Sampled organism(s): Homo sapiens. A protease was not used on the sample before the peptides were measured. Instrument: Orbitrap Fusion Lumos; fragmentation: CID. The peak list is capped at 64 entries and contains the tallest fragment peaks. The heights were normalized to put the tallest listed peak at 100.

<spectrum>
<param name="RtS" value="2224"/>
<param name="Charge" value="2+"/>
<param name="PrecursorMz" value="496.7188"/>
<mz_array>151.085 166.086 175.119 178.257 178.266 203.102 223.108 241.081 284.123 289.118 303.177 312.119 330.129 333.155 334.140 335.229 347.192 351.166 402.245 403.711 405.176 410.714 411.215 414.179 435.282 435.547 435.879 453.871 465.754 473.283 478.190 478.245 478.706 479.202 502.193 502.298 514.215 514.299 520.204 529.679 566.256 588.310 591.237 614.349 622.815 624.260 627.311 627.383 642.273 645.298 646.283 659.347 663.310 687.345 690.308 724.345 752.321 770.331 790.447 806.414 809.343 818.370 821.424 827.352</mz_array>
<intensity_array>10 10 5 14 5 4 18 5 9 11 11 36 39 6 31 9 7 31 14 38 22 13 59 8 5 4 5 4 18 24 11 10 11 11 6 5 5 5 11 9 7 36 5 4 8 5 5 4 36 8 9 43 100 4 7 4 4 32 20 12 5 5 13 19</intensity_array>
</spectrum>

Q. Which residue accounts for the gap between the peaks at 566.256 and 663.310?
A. The two peaks differ by 97.054; this matches proline (P), residue mass 97.053.

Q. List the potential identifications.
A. EEAPSQQGF
Est. probability: 0.99

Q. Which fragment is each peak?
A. 663.310 [y6], 330.129 [b3], 642.273 [b6], 312.119 [b3-H2O], 770.331 [b7], 351.166 [y3], 334.140 [y3-NH3], 827.352 [b8], 223.108 [y2], 166.086 [y1], 646.283 [y6-NH3], 645.298 [y6-H2O], 566.256 [y5], 333.155 [y3-H2O], 514.215 [b5], 624.260 [b6-H2O], 809.343 [b8-H2O], 241.081 [b2-H2O], 752.321 [b7-H2O]

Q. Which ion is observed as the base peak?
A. The peak at m/z 663.310 is assigned to y6, which represents the last 6 residues (PSQQGF), charge 1+.

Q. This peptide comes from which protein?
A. Zinc finger protein 548 (ZNF548, Q8NEK5), residues 56 to 64.